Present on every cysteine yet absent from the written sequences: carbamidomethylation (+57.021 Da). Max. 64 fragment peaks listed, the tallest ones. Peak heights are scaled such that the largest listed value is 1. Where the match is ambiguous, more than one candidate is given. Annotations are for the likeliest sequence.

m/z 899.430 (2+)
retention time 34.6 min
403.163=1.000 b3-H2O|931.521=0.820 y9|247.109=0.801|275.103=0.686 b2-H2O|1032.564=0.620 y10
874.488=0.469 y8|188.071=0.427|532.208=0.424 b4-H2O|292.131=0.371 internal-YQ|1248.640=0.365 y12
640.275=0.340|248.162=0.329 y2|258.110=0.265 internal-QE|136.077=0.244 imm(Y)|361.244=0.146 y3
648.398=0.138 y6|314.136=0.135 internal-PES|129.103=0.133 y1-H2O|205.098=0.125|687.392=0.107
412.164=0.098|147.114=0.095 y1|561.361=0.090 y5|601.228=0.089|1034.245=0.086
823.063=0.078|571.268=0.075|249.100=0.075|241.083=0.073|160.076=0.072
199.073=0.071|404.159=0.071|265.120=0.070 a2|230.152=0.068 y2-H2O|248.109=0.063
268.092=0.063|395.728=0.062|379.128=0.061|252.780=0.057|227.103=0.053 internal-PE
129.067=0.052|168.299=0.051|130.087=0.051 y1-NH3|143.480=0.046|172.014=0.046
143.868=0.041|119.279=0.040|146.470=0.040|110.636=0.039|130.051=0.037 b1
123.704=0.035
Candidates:
- (ac)-SYQESETGPESSIITK - 0.99
PTMs: acetylation on the N-terminus
Molecular formula: C76H120N18O32
Monoisotopic mass: 1796.8316 Da
Source protein: P2X purinoceptor 2 (P2RX2, Q9UBL9)
Residues: 66-81
Measured neutral mass: 1796.845 Da

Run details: Derived from Homo sapiens. Peptides were generated by digestion with trypsin. MS/MS fragmentation: HCD.